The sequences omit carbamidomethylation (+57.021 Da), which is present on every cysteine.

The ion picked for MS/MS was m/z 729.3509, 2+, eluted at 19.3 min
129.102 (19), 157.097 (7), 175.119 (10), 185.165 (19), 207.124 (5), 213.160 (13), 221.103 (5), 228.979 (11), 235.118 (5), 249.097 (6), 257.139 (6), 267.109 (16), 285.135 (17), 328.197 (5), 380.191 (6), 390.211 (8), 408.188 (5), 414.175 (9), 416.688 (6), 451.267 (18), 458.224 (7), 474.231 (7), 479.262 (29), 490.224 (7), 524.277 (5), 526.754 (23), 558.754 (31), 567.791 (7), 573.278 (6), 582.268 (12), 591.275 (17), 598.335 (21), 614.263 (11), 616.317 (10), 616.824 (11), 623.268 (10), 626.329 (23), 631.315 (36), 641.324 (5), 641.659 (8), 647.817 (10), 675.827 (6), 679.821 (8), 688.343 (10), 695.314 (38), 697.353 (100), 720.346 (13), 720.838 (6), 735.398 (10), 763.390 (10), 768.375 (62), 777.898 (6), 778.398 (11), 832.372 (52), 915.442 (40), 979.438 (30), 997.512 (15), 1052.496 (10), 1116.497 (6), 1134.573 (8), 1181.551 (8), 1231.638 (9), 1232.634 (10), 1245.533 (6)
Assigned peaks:
175.119,y(1)
695.314,y(7)
832.372,y(8)
416.688,y(8)^2
979.438,y(9)
490.224,y(9)^2
1116.497,y(10)
558.754,y(10)^2
1245.533,y(11)
679.821,y(12)^2
213.160,b(2)
479.262,b(4)
626.329,b(5)
763.390,b(6)
631.315,y(7)-CH4SO
768.375,y(8)-CH4SO
915.442,y(9)-CH4SO
458.224,y(9)-CH4SO^2
1052.496,y(10)-CH4SO
526.754,y(10)-CH4SO^2
1181.551,y(11)-CH4SO
614.263,y(11)-H2O^2
647.817,y(12)-CH4SO^2
185.165,a(2)
451.267,a(4)
598.335,a(5)
735.398,a(6)
697.353,prec-CH4SO^2
720.346,prec-H2O^2
720.838,prec-NH3^2
380.191,int. LEH
414.175,int. EHF
Peptide: VLEHFHGGTM(ox)TGR, 0.99
Mods: oxidation on M10
Molecular formula: C62H96N20O19S
Theoretical neutral mass: 1456.6881 Da
Matched intensity: 70%
Backbone bonds with an ion: 7 of 12
Stretches of unproven order: G7-G12

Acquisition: Sample details: organism: Metallosphaera javensis; material: whole cells; treatment: none (host monoculture). The proteins underwent trypsin digestion. The mass spectrometer used was Orbitrap Exploris 480, with HCD as the fragmentation method.